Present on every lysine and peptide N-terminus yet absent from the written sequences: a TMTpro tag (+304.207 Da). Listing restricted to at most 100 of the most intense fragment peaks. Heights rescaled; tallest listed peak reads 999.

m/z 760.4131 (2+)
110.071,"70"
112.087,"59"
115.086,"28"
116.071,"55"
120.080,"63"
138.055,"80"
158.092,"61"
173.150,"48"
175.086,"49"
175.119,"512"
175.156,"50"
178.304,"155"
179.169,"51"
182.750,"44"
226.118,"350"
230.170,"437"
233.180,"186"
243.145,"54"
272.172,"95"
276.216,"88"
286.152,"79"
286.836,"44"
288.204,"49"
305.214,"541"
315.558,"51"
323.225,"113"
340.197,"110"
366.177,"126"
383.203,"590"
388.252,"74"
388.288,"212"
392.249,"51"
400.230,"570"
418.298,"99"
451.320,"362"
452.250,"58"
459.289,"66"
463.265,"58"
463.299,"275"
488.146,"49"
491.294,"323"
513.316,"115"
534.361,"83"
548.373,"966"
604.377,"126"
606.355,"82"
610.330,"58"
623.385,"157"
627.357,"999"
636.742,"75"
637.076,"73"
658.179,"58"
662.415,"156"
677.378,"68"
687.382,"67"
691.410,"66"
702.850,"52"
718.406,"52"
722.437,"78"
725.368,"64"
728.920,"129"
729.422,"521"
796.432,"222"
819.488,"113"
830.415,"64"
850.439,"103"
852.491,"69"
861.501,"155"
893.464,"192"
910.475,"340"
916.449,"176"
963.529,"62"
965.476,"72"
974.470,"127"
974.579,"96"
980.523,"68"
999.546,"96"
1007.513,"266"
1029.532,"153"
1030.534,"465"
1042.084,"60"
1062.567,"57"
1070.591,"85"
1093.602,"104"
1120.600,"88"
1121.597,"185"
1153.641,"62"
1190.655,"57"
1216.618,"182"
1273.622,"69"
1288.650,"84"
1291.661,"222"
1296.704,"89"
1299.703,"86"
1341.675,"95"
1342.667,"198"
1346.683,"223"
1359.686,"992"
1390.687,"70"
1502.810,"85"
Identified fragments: 175.12 = y1 | 400.23 = y3 | 513.32 = y4 | 627.36 = y5 | 916.45 = y8 | 1029.53 = y9 | 491.29 = b1 | 604.38 = b2 | 691.41 = b3 | 893.46 = b5 | 1007.51 = b6 | 1120.60 = b7 | 158.09 = y1-17 | 286.15 = y2-17 | 383.20 = y3-17 | 610.33 = y5-17 | 463.30 = a1 | 112.09 = Imm-R-17 | 305.21 = cleaved tag
Proposed peptide: WLSSDNIPQR
Confidence: 0.99
Modified residues: only the fixed ones; Elemental formula: C61[13C]7H107N17[15N]2O20; Matched intensity: 32%; Bonds covered: 7 of 9; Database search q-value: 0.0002; Source protein: AADACL4 family member 2 (Aadacl4fm2, A2A752); Observed mass: 1518.812 Da; Order not fixed by the main ion series: S4-D5, P8-Q9

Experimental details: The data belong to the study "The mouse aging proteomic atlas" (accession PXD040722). Taxon: Mus musculus. Tissue pulverised in liquid nitrogen; whole-tissue lysate in Laemmli buffer or low-soluble fraction after SDS/water washes; S-Trap trypsin digestion, TMT16plex labelling, high-pH RP fractionation; nano-LC C18 on Orbitrap Fusion Lumos, positive DDA. Experimental condition: strain: C57BL/6J; genotype: wild type; mixed in run: ages 6, 15, 24 and 30 months. The proteins had been digested by trypsin. Instrument | Orbitrap Fusion Lumos.